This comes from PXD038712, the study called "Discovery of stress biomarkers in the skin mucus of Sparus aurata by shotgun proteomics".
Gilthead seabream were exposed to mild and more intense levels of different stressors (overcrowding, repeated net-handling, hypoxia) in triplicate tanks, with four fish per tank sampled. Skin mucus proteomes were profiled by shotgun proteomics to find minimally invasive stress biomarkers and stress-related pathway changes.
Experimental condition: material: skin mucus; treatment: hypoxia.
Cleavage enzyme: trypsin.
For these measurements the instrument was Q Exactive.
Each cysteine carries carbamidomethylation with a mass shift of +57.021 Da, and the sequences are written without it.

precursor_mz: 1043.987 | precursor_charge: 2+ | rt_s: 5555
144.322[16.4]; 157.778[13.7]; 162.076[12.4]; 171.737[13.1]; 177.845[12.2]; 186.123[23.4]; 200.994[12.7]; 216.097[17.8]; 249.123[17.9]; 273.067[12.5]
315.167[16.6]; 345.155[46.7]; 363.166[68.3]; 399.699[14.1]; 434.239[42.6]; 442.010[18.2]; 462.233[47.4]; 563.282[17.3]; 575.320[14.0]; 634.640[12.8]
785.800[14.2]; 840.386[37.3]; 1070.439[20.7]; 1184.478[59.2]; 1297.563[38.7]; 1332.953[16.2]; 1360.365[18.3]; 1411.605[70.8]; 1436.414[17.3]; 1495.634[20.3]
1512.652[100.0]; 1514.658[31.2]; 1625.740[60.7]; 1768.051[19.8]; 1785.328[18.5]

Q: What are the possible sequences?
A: FTNVITNLNDDYNTETGR, probability 99%

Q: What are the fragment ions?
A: 216.097 int(TN) | 249.123 b2 | 315.167 int(TNV) | 345.155 b3-H2O | 363.166 b3 | 434.239 a4 | 462.233 b4 | 563.282 y5 | 575.320 b5 | 840.386 y7 | 1070.439 y9 | 1184.478 y10 | 1297.563 y11 | 1411.605 y12 | 1495.634 y13-NH3 | 1512.652 y13 | 1625.740 b14

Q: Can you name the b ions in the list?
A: b2, b3, b4, b5 and b14.

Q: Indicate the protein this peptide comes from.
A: Complement C1q subcomponent subunit C-like (LOC115583286, A0A671UH96), residues 136 to 153.

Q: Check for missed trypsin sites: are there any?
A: Missed sites: 0.